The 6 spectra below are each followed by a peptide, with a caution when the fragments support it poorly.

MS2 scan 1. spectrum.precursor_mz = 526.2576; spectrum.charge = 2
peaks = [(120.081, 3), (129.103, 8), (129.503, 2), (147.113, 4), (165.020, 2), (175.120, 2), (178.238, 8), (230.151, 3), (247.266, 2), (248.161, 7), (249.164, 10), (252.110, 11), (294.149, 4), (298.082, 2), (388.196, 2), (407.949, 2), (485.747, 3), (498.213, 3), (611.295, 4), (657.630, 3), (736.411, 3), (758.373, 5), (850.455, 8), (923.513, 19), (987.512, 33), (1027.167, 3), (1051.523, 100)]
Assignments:
y1 +K 147.11
y2 +M[Oxidation] 294.15
b2 +HN 252.11
b4 +VM[Oxidation] 498.21
b5 +L 611.30
b6 +F 758.37
y1-18 129.10
y2-64 230.15
y6-64 736.41
y7-64 850.46
F immonium 120.08
Candidate peptides:
#1 HNVM[Oxidation]LFM[Oxidation]K [very likely]
Precursor mass error: +1.5 ppm | Protein match: Glutaredoxin-3 (LOC113505840, A0A7E5WW12) | Protein positions: 133-140 | Organism: Trichoplusia ni

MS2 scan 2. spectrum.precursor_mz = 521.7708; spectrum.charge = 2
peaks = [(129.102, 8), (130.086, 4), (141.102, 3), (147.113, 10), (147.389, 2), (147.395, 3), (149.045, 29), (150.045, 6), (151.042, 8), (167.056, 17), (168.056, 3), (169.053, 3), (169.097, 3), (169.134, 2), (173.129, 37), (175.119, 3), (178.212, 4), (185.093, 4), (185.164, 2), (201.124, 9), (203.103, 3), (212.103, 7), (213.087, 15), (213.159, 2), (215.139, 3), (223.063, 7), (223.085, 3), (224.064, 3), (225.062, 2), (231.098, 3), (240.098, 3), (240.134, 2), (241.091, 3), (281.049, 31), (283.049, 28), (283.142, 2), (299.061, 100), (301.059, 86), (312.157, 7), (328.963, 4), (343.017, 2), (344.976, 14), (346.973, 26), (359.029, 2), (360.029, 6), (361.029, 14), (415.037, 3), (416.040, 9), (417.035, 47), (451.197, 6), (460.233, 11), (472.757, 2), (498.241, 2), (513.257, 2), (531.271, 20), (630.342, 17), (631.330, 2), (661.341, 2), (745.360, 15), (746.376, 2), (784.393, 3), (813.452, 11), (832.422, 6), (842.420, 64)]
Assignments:
y1 +R 175.12
y4 +GMP 460.23
y5 +A 531.27
y6 +V 630.34
y7 +D 745.36
y8 +P 842.42
b2 +SL 201.12
a2 173.13
precursor-17^2 513.26
int(PDV) 312.16
Candidate peptides:
#1 SLPDVAGMPR [near certain]
Precursor mass error: -0.6 ppm

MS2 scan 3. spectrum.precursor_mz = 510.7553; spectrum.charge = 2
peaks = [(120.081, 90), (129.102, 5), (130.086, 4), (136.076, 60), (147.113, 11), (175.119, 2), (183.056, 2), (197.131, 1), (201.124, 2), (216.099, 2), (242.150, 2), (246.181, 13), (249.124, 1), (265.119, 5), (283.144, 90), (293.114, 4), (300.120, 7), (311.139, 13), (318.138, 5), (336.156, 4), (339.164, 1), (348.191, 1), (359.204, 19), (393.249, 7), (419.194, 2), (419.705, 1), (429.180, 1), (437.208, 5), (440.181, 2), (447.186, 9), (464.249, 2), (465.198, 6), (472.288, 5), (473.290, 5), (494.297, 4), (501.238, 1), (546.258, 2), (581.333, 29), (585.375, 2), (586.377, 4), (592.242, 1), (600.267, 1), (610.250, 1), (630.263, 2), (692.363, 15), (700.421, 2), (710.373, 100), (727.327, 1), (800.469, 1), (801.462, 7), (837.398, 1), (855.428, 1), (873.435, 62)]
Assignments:
y1 +K 147.11
y2 +V 246.18
y3 +F 393.25
y4 +T 494.30
y5 +S 581.33
y6 +E 710.37
y7 +Y 873.44
b2 +FY 311.14
b3 +E 440.18
y1-18 129.10
y1-17 130.09
y6-18 692.36
y7-18 855.43
b5-18 610.25
a2 283.14
int(TF) 249.12
int(YE-28) 265.12
int(YE) 293.11
int(STF) 336.16
int(TFV) 348.19
int(ESTF) 465.20
F immonium 120.08
Y immonium 136.08
Candidate peptides:
#1 FYESTFVK [near certain]
Precursor mass error: -0.3 ppm | Protein match: Acyl-coenzyme A oxidase (LOC113508797, A0A7E5X5H0) | Protein positions: 142-149 | Organism: Trichoplusia ni

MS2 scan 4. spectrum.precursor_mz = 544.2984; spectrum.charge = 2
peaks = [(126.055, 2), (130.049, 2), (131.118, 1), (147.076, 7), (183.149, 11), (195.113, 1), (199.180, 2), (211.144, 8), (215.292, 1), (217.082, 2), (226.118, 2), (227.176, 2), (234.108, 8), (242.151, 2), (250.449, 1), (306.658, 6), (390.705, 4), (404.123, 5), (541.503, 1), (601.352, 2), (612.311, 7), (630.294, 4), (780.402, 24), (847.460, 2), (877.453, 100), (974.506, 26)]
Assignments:
y5 612.31
y5^2 306.66
y7 +PA 780.40
y7^2 390.71
y8 +P 877.45
y9 +P 974.51
b2 +LP 211.14
a2 183.15
int(PP) 195.11
Candidate peptides:
#1 LPPPAPPNER [very likely]
Precursor mass error: +0.0 ppm

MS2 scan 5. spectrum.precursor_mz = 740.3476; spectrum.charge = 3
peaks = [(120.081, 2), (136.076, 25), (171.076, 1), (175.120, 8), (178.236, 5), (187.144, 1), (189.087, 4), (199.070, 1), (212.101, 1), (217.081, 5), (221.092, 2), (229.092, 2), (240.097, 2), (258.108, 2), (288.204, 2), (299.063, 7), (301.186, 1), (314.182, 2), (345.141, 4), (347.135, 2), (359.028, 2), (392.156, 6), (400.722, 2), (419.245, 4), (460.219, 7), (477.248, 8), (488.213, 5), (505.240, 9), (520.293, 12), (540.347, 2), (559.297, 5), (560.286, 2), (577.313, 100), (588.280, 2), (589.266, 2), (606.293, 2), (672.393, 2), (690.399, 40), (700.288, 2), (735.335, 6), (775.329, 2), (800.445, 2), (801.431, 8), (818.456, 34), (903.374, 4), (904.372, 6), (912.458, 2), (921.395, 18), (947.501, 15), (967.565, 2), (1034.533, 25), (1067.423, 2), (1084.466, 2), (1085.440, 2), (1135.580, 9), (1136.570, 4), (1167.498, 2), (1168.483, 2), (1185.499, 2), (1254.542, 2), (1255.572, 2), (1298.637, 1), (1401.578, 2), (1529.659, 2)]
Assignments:
y1 +R 175.12
y2 +L 288.20
y3 +M 419.25
y4 +T 520.29
y5 +G 577.31
y6 +I 690.40
y7 +Q 818.46
y8 +E 947.50
y9 +S 1034.53
y10 +T 1135.58
y11 +Y 1298.64
b2 +YG 221.09
b4 +GN 392.16
b5 +I 505.24
b6 +T 606.29
b7 +E 735.34
b9 +GE 921.40
b10 +Y 1084.47
b11 +T 1185.50
b13 +SE 1401.58
b14 +Q 1529.66
y5-18 559.30
y5-17 560.29
y6-18 672.39
y7-18 800.45
y7-17 801.43
y7-18^2 400.72
b5-17 488.21
b6-18 588.28
b6-17 589.27
b8-17 775.33
b9-18 903.37
b9-17 904.37
b10-17 1067.42
b11-18 1167.50
b11-17 1168.48
b12-18 1254.54
a5 477.25
int(TS-18) 171.08
int(TS) 189.09
int(SE-18) 199.07
int(SE) 217.08
int(GGN) 229.09
int(EQ-18) 240.10
int(EQ) 258.11
int(SEQ) 345.14
Y immonium 136.08
Candidate peptides:
#1 YGGNITEGEYTSEQIGTMLR [near certain]
Precursor mass error: -0.1 ppm

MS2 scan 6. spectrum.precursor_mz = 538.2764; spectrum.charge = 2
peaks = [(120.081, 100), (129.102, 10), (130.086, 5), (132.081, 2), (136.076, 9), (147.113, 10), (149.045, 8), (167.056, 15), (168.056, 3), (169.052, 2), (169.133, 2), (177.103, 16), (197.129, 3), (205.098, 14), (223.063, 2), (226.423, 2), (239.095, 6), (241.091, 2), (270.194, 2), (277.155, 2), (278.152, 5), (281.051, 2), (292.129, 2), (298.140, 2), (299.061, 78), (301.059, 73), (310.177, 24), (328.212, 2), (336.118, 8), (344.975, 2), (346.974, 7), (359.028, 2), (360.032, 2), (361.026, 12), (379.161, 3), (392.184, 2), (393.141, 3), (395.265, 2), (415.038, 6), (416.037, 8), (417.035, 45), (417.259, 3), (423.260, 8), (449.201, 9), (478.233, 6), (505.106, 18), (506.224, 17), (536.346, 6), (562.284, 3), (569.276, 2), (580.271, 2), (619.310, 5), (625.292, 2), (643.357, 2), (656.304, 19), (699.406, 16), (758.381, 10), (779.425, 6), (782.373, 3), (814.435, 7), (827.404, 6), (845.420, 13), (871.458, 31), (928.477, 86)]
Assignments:
y1 +K 147.11
y2 +Y 310.18
y3 +L 423.26
y4 +L 536.35
y5 +Y 699.41
y6 +D 814.44
y7 +G 871.46
y8 +G 928.48
b2 +FG 205.10
y1-18 129.10
y1-17 130.09
a2 177.10
int(YL) 277.16
int(GDY) 336.12
int(DYL) 392.18
int(GGDY) 393.14
int(GDYL) 449.20
F immonium 120.08
Y immonium 136.08
Candidate peptides:
#1 FGGDYLLYK [toss-up]
#2 FGGDYLIYK [toss-up]
Leucine and isoleucine cannot be told apart here.

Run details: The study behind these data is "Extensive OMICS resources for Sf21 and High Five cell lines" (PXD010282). Species listed for the study: Spodoptera frugiperda and Trichoplusia ni. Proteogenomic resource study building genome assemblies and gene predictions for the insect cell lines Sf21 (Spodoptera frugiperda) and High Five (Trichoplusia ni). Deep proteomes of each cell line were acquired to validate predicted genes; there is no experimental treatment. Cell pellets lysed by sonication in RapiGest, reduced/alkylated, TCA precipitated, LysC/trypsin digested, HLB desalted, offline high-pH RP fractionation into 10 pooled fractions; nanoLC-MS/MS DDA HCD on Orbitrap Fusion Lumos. The protease here was trypsin. The software merged each recognised isotope cluster into one peak at charge 1.